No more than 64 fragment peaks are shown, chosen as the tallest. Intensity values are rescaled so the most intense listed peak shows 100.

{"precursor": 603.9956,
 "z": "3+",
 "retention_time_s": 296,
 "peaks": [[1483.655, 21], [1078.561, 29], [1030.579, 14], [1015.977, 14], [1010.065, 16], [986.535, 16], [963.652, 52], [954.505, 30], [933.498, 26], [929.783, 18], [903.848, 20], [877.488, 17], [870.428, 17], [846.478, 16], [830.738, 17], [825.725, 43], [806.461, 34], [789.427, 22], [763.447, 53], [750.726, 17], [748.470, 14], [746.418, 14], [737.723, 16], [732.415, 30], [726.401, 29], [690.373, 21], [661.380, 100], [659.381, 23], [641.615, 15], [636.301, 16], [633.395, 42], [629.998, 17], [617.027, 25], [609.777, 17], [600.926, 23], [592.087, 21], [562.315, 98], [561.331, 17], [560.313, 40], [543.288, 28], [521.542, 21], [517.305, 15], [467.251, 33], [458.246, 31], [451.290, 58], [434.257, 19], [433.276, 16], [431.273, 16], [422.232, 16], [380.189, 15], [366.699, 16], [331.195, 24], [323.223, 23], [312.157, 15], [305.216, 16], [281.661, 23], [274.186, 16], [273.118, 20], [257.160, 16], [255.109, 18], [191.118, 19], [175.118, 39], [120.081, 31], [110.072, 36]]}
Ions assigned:
| m/z | ion |
|---|---|
| 120.081 | imm. F |
| 175.118 | y(1) |
| 255.109 | int ANS-H2O |
| 257.160 | y(2)-NH3 |
| 273.118 | int ANS |
| 274.186 | y(2) |
| 305.216 | whole tag |
| 431.273 | y(3) |
| 434.257 | b(1) |
| 543.288 | y(4)-NH3 |
| 560.313 | y(4) |
| 562.315 | b(2) |
| 633.395 | a(3) |
| 659.381 | y(5) |
| 661.380 | b(3) |
| 732.415 | b(4) |
| 789.427 | y(6)-NH3 |
| 806.461 | y(6) |
| 846.478 | b(5) |
| 877.488 | y(7) |
| 933.498 | b(6) |
| 986.535 | b(7)-H2O |
| 1078.561 | y(9) |
Proposed peptide: [TMTpro]-EQVANSAFVER[Deamidated]VR
Reliability: 0.90
Close rivals: nothing close
Calculated mass: 1808.9706 Da
Intensity explained: 43%
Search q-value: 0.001
Neutral mass: 1808.965 Da
Stretches of unproven order: none

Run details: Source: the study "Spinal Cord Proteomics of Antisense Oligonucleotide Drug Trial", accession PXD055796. Sample: Homo sapiens. Sample details: run type: fraction series; material: spinal cord tissue; extract: high-pH reversed-phase peptide fraction; fraction: 54. Digestion enzyme: trypsin. Peptides were fragmented with HCD and the spectra were recorded on Orbitrap Astral.